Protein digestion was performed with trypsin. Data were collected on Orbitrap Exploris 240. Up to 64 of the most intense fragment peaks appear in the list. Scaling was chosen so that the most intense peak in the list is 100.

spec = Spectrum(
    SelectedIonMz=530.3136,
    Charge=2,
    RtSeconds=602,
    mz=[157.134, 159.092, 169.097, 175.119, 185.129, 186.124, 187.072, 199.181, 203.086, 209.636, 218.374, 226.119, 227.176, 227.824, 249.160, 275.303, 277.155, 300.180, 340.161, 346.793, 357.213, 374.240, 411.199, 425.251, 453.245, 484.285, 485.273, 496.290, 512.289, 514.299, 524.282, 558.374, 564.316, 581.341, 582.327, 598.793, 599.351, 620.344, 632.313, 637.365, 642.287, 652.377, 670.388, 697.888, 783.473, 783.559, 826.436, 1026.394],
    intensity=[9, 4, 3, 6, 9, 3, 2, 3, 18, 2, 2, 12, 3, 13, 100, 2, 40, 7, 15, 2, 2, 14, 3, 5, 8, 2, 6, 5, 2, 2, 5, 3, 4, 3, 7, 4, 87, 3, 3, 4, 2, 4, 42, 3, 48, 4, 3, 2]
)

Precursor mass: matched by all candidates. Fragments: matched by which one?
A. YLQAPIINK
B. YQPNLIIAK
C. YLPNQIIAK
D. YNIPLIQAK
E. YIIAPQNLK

The answer is E.

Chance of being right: 99%
Identified fragments:
int IA-CO	157.134
int AP	169.097
int IA	185.129
int II-CO	199.181
int PQ	226.119
int II	227.176
a2	249.160
b2	277.155
y5²⁺	300.180
int PQN	340.161
y3-NH3	357.213
y3	374.240
int APQN	411.199
int PQNL	453.245
y4-H2O	484.285
y4-NH3	485.273
y5-NH3	582.327
y5	599.351
y6	670.388
y7	783.473